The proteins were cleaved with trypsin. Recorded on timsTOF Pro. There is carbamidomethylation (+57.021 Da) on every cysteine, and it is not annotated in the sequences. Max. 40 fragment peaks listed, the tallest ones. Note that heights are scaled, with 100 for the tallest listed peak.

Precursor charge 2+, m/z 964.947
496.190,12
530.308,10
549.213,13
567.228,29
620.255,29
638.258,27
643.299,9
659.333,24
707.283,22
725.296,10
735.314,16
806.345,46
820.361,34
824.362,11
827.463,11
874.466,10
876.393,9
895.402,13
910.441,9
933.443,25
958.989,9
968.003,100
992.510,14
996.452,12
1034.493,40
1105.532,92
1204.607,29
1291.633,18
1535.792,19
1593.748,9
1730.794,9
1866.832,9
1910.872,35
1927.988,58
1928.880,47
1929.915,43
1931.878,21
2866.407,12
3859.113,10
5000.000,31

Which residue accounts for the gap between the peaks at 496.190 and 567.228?
Gap 71.038: alanine (A), residue mass 71.037.

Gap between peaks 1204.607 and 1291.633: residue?
The difference is 87.026, which corresponds to serine (S), residue mass 87.032.

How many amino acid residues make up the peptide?
It contains 17 residues.

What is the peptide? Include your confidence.
ATYCAASVATLCQLEDR
Certainty: secure, 99%

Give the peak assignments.
496.190 (b4), 549.213 (b5-H2O), 567.228 (b5), 620.255 (b6-H2O), 638.258 (b6), 643.299 (y5-NH3), 707.283 (b7-H2O), 725.296 (b7), 806.345 (b8-H2O), 820.361 (y6), 824.362 (b8), 895.402 (b9), 933.443 (y7), 996.452 (b10), 1034.493 (y8), 1105.532 (y9), 1204.607 (y10), 1291.633 (y11), 1593.748 (y14), 1928.880 (parent)

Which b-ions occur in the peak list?
b4, b5, b6, b7, b8, b9 and b10.

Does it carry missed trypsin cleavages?
Missed sites: 0.

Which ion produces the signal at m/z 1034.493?
Identity of m/z 1034.493: y8 - the last 8 residues (TLCQLEDR), charge 1+.